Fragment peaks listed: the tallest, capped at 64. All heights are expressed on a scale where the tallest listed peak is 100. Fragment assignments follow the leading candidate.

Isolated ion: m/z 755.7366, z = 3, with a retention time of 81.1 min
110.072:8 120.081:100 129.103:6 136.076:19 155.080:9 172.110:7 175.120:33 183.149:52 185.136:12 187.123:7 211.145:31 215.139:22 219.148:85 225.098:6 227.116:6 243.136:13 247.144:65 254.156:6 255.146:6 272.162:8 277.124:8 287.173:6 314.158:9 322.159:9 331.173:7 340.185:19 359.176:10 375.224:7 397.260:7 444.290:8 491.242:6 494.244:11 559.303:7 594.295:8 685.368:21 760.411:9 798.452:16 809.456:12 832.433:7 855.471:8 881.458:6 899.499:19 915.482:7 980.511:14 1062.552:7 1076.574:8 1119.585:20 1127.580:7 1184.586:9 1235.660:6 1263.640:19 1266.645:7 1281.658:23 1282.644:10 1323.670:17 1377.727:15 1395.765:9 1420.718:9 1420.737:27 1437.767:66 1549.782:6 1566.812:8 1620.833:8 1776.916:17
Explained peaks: 120.081 = imm(F) | 219.148 = a2 | 1437.767 = y13 | 247.144 = b2 | 183.149 = internal-PL-CO | 175.120 = y1 | 211.145 = internal-PL | 1420.737 = y13-NH3 | 215.139 = internal-TL | 685.368 = y6-NH3 | 1119.585 = y10-NH3 | 340.185 = internal-IEP | 136.076 = imm(Y) | 899.499 = y8-NH3 | 1776.916 = y16 | 1323.670 = y12-NH3 | 798.452 = y7-NH3 | 243.136 = internal-IE | 155.080 = internal-PG | 1566.812 = y14 | 272.162 = internal-TLG | 1620.833 = b15 | 1062.552 = y9-NH3 | 1266.645 = y11-NH3 | 1549.782 = y14-NH3
Best candidate: FVIEPLEPGFGYTLGNSLRR
Confidence in the match: 0.90
Monoisotopic mass: 2264.1954 Da | Precursor mass error: -3.3 ppm | From protein: DNA-directed RNA polymerase subunit alpha (rpoA, Q8NSV2) | Residues: 21-40 | Species: Corynebacterium glutamicum | Neutral mass: 2264.188 Da

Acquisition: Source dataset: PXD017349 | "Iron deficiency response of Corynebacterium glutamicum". Sample from Corynebacterium glutamicum ATCC 13032. Conditions of this sample: strain: ATCC 13032; genotype: wild type; material: cells; medium: glucose minimal medium; time: late exponential phase; treatment: regular iron; dose: 36 µM iron. The digesting enzyme was trypsin. Recorded on TripleTOF 6600.